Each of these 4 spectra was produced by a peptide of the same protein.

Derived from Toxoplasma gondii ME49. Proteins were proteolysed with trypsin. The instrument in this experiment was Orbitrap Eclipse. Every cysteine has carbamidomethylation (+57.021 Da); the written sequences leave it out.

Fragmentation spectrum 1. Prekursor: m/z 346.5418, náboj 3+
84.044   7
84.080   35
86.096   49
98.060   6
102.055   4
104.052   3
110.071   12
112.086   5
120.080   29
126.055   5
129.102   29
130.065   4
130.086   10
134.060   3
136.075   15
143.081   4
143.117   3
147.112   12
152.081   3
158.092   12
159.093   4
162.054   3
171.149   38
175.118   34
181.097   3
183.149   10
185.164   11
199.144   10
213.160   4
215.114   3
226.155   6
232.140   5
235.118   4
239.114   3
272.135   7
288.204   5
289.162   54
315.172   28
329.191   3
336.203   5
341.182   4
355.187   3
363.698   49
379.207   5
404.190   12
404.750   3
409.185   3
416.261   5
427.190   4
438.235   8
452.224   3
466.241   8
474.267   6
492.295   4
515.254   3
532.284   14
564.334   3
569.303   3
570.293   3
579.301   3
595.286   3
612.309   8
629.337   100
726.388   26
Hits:
- VVLPPKDNR [99%]
Fragment assignments:
  84.080 immonium K-NH3
  86.096 immonium L/I
  112.086 immonium R-NH3
  158.092 y1-NH3
  171.149 a2
  175.118 y1
  185.164 int. VL-CO
  199.144 b2
  213.160 int. VL
  226.155 int. PK
  272.135 y2-NH3
  289.162 y2
  315.172 y5^2
  341.182 int. PKD
  355.187 y6-NH3^2
  363.698 y6^2
  404.190 y3
  438.235 int. PPKD
  515.254 y4-NH3
  532.284 y4
  612.309 y5-NH3
  629.337 y5
  726.388 y6

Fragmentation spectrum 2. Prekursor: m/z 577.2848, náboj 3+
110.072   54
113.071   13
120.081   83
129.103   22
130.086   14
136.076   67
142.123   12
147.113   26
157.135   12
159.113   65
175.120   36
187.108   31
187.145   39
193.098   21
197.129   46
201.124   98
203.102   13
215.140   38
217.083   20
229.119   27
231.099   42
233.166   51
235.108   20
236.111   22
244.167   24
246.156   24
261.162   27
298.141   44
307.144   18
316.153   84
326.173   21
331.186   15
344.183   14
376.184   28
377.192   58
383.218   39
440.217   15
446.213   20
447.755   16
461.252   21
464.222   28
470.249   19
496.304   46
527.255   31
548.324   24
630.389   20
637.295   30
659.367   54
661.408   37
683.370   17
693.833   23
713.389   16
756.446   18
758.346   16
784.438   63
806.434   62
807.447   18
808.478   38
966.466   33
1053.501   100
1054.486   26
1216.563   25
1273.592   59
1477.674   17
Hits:
- ITELGYSCFYIHAR [99%]
Fragment assignments:
  110.072 immonium H
  120.081 immonium F
  136.076 immonium Y
  175.120 y1
  187.145 a2
  197.129 b2-H2O
  203.102 int. TE-CO
  215.140 b2
  231.099 int. TE
  246.156 y2
  326.173 b3-H2O
  344.183 b3
  383.218 y3
  496.304 y4
  527.255 y8^2
  637.295 y10^2
  659.367 y5
  693.833 y11^2
  806.434 y6
  966.466 y7
  1053.501 y8
  1216.563 y9
  1273.592 y10

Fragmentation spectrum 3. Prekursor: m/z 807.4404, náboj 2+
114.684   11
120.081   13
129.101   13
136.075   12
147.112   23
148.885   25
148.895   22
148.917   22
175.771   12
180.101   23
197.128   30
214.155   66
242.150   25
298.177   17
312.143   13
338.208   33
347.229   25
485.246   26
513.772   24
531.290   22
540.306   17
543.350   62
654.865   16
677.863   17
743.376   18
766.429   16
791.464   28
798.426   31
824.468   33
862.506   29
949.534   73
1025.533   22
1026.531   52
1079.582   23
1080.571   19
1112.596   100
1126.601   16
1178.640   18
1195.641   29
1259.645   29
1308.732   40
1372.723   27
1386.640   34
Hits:
- QILM(ox)YSATFPVTVK [90%]
Fragment assignments:
  120.081 immonium F
  129.101 y1-H2O
  136.075 immonium Y
  147.112 y1
  197.128 int. PV
  214.155 a2
  242.150 b2
  298.177 int. PVT
  338.208 b3-NH3
  347.229 y3
  485.246 b4-NH3
  543.350 y5
  677.863 y12-H2O^2
  791.464 y7
  798.426 precursor-H2O^2
  862.506 y8
  949.534 y9
  1112.596 y10
  1195.641 y11-CH4SO
  1259.645 y11
  1372.723 y12

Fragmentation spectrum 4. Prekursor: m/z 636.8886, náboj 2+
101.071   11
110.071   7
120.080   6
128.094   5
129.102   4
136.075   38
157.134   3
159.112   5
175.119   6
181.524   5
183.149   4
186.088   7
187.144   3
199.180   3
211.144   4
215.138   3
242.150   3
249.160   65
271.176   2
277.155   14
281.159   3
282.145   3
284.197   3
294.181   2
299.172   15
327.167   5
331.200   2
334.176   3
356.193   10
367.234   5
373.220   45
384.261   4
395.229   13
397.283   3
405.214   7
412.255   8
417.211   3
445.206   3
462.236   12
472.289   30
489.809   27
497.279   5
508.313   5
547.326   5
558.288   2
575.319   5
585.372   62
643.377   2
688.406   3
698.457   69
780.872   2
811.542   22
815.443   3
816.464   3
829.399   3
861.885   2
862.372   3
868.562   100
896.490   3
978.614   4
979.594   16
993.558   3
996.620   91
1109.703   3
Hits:
- YIQGLILVPTR [99%]
Fragment assignments:
  101.071 immonium Q
  136.075 immonium Y
  175.119 y1
  186.088 int. QG
  242.150 int. IQ
  249.160 a2
  277.155 b2
  284.197 int. GLI
  299.172 int. IQG
  356.193 y3-NH3
  373.220 y3
  397.283 int. GLIL
  405.214 b3
  412.255 int. IQGL
  445.206 b4-NH3
  462.236 b4
  472.289 y4
  489.809 y9-H2O^2
  547.326 a5
  558.288 b5-NH3
  575.319 b5
  585.372 y5
  688.406 b6
  698.457 y6
  811.542 y7
  868.562 y8
  978.614 y9-H2O
  979.594 b9-H2O
  996.620 y9
  1109.703 y10

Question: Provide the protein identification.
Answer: RNA helicase (DDX6, A0A125YUU4).

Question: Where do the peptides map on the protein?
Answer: VVLPPKDNR (82-90), YIQGLILVPTR (170-180), QILMYSATFPVTVK (277-290), ITELGYSCFYIHAR (359-372).

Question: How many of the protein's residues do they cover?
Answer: Together they cover 48 out of 475 residues (10%).